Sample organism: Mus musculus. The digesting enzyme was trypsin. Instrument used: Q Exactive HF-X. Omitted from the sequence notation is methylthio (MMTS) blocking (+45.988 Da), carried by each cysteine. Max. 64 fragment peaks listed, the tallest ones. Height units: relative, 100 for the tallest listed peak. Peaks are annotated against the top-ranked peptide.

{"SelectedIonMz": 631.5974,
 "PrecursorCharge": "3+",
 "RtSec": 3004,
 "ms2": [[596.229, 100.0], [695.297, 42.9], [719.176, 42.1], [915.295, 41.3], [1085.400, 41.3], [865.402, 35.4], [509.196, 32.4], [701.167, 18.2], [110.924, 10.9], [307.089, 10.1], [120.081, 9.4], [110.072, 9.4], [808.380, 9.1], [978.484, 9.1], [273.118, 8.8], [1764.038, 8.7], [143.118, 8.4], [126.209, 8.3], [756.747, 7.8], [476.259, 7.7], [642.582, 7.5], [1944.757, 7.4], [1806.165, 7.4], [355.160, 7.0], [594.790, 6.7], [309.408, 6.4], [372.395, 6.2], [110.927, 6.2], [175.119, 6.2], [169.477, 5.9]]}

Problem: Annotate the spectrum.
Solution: y1 175.119 | y4 509.196 | y5 596.229 | y6 695.297 | y7 808.380 | y8 865.402 | y9 978.484 | b6 719.176 | b8 915.295 | b10 1085.400 | y2-NH3 307.089 | b6-H2O 701.167 | int SGQ 273.118 | immonium H 110.072

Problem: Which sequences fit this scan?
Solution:
1. CDSHDDPVLGLVSGQCR: secure